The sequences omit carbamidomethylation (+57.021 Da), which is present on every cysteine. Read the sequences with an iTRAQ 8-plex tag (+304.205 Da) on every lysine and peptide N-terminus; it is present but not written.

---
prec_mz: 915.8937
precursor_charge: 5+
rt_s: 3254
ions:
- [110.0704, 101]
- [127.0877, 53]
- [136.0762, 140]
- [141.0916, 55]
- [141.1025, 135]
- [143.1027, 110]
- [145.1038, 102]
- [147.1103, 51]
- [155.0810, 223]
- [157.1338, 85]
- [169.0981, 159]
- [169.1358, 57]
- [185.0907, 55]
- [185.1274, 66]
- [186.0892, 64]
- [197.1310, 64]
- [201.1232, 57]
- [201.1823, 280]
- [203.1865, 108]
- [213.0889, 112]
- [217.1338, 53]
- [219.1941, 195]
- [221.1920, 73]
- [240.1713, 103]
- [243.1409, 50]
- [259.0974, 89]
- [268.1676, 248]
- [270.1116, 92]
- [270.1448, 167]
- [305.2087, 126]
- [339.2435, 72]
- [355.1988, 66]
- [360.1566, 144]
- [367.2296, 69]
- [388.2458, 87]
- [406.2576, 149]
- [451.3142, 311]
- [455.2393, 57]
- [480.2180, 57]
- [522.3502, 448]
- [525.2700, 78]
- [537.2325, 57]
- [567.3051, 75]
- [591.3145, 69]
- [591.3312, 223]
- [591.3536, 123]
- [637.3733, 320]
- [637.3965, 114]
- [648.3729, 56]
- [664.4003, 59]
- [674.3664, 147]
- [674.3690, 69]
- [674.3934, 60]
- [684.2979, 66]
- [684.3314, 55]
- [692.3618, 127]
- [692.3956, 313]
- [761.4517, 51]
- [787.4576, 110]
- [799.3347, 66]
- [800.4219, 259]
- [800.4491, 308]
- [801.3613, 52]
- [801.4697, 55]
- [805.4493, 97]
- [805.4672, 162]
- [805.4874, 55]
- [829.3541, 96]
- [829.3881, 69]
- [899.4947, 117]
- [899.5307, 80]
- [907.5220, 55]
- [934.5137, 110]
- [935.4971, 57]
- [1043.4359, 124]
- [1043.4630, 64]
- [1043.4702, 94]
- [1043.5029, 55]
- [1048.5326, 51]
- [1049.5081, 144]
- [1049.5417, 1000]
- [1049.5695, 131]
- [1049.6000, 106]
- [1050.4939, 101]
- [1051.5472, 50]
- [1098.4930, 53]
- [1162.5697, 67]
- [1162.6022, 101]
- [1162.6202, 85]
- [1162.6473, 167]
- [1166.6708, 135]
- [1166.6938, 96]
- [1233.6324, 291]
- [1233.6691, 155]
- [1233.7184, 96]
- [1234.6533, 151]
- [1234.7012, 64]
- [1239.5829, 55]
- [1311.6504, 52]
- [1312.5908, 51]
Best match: TGQTIEDIAIGQPATPFDFGAGHVDPVAALDPGLVYDAK [highly likely, 90%]
Mods: only the fixed ones | Calculated monoisotopic mass: 4574.3794 Da | Precursor mass error: +11.5 ppm | Explained intensity: 37% | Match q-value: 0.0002 | Precursor neutral mass: 4574.432 Da
Explained peaks:
| m/z | ion |
|---|---|
| 110.0704 | H immonium |
| 136.0762 | Y immonium |
| 270.1448 | int. PAT |
| 360.1566 | int. PFD |
| 406.2576 | b1 |
| 451.3142 | y1 |
| 522.3502 | y2 |
| 591.3312 | b3 |
| 637.3733 | y3 |
| 674.3690 | b4-H2O |
| 692.3956 | b4 |
| 787.4576 | b5-H2O |
| 800.4491 | y4 |
| 805.4672 | b5 |
| 899.5307 | y5 |
| 934.5137 | b6 |
| 1049.5417 | b7 |
| 1162.6202 | b8 |
| 1166.6708 | y8 |
| 1233.6691 | b9 |

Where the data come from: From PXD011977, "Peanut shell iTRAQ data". The specimen is from Arachis hypogaea. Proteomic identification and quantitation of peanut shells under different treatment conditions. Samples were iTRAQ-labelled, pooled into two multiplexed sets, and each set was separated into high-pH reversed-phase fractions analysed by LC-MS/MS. Proteolysis was carried out with trypsin. Acquisition instrument: TripleTOF 5600.